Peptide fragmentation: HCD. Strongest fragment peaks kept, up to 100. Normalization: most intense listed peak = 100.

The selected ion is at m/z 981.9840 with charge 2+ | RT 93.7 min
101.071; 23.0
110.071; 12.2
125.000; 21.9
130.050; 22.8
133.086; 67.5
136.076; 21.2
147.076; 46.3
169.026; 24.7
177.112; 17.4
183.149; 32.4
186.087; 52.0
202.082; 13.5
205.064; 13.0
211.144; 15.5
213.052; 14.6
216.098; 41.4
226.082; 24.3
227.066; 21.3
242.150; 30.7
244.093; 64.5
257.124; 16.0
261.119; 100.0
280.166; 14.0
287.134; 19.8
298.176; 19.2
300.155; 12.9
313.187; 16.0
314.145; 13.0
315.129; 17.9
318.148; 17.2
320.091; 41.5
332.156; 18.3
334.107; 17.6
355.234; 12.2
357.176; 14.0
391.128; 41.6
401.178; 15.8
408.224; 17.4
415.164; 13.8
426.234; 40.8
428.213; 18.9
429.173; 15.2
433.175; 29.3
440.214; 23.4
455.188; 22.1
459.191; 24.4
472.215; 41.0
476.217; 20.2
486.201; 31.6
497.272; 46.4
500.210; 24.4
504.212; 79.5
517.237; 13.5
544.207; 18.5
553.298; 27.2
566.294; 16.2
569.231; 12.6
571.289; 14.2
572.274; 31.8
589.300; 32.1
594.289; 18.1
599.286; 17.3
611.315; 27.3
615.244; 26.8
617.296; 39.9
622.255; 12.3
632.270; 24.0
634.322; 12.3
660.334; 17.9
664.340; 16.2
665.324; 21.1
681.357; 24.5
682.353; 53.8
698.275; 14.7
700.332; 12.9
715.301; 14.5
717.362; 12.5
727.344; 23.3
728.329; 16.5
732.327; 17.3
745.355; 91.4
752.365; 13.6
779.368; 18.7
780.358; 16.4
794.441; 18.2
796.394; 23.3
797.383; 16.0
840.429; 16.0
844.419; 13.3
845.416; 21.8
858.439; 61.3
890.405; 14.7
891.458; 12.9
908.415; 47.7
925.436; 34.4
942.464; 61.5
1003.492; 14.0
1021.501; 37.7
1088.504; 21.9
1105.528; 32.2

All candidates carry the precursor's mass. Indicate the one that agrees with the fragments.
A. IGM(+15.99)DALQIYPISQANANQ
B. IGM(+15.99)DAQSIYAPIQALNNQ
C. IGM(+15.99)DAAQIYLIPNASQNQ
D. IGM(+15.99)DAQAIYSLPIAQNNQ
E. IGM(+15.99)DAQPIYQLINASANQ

Best fit: A
A count of matched b and y ions gives 15 for A, 6 for B, 6 for C, 6 for D and 8 for E.

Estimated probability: 99%
Matched peaks:
261.119  y2
745.355  b7
504.212  b5
244.093  y2-NH3
942.464  y9
858.439  b8
497.272  int(PISQA)
147.076  y1
391.128  int(GM(+15.99)DA)
320.091  int(GM(+15.99)D)
426.234  int(PISQ)
617.296  b6
1021.501  b9
925.436  y9-NH3
1105.528  y10
589.300  a6
486.201  b5-H2O
433.175  b4
611.315  int(PISQAN)
553.298  b6-CH4SO
681.357  b7-CH4SO
500.210  y5-NH3
440.214  b5-CH4SO
727.344  b7-H2O
101.071  Imm-Q
130.050  y1-NH3
1088.504  y10-NH3
845.416  y8
136.076  Imm-Y
476.217  a5
287.134  int(SQA)
298.176  int(PIS)
428.213  int(DALQ)
332.156  y3
794.441  b8-CH4SO
315.129  y3-NH3
334.107  int(M(+15.99)DA)
599.286  b6-H2O
732.327  y7
318.148  b3
728.329  b7-NH3
840.429  b8-H2O
257.124  int(ANA)
313.187  int(ALQ)
401.178  int(SQAN)
429.173  y4-NH3
715.301  y7-NH3
280.166  int(PIS-H2O)
1003.492  b9-H2O
415.164  b4-H2O
517.237  y5
314.145  y3-H2O
300.155  int(DAL)
717.362  a7
355.234  int(LQI)